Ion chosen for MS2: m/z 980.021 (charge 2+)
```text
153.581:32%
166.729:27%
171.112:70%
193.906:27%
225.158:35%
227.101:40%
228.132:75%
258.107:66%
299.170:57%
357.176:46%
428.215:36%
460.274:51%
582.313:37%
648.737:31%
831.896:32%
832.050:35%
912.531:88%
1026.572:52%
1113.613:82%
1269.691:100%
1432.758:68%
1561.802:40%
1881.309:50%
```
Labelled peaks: 171.112 [b2], 227.101 [internal PE], 228.132 [internal VQ], 258.107 [internal QE], 299.170 [internal AVQ], 357.176 [internal VQE], 428.215 [internal AVQE], 460.274 [y4], 582.313 [internal PELLE], 912.531 [y8], 1026.572 [y9], 1113.613 [y10], 1269.691 [y12], 1432.758 [y13], 1561.802 [y14]
Potential peptides:
1) VAVQEYGVSNPELLEALK [very likely, 90%]
Mods: none
Elemental formula: C88H143N21O29
Monoisotopic mass: 1958.0361 Da
Intensity explained: 77%
Bonds covered: 8 of 17
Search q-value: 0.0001
Source protein: Putative Uroporphyrinogen III synthase HemD (NITMOv2_4528, A0A0K2GJX4)
Protein's organism: Nitrospira moscoviensis
Precursor neutral mass: 1958.027 Da
Stretches of unproven order: V1-A2, V3-Q4, G7-V8, P11-L14, E15-K18

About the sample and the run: The sample under study is from Nitrospira moscoviensis. The sample: run type: fraction series; strain: M-1; genome: NZ_CP011801.1; material: cells; medium: NOB mineral salts medium with nitrite; setting: membrane bioreactor, steady state; extract: soluble protein fraction, high pH reversed-phase fractionated; fraction: high pH fraction 4. Proteins were subjected to digestion with trypsin. Mass spectrometer: Q Exactive.